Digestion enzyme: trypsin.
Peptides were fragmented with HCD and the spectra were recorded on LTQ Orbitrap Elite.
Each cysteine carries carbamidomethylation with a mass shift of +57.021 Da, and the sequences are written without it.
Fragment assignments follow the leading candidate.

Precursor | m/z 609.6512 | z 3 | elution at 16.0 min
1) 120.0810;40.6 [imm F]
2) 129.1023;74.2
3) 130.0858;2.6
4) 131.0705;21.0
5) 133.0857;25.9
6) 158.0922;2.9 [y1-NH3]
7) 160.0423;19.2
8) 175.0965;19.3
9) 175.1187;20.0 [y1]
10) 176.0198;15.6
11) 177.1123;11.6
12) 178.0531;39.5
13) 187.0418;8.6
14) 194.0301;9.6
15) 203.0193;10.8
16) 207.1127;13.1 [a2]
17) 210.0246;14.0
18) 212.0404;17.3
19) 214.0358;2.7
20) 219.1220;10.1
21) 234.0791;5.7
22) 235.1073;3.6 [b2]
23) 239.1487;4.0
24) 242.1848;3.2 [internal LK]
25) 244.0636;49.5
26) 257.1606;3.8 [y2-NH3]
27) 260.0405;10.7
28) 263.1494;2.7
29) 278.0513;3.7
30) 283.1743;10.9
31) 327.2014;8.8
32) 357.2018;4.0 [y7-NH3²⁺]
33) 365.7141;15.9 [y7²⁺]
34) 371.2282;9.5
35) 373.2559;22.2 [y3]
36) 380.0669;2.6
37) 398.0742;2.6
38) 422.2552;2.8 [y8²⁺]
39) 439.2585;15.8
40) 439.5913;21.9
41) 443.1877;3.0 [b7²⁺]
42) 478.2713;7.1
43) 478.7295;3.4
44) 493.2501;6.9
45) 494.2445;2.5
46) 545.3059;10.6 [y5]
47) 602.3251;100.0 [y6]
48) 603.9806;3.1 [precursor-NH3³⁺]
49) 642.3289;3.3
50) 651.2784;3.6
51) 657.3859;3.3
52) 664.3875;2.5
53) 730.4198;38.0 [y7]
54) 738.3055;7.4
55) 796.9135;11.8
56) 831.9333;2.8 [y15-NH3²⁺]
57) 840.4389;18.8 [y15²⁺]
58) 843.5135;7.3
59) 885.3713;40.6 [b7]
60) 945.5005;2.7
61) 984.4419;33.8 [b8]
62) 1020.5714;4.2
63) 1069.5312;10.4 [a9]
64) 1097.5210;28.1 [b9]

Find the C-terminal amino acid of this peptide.
Arginine (R).

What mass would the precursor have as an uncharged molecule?
Using (m/z − 1.00728) × 3, the mass is 1825.932 Da.

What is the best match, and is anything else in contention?
FSSYREDVLKGGDVVR [very strong, 99%]

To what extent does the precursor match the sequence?
theoretical_mz=609.6514; error=-0.3 ppm.

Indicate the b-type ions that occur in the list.
b2, b7, b8 and b9.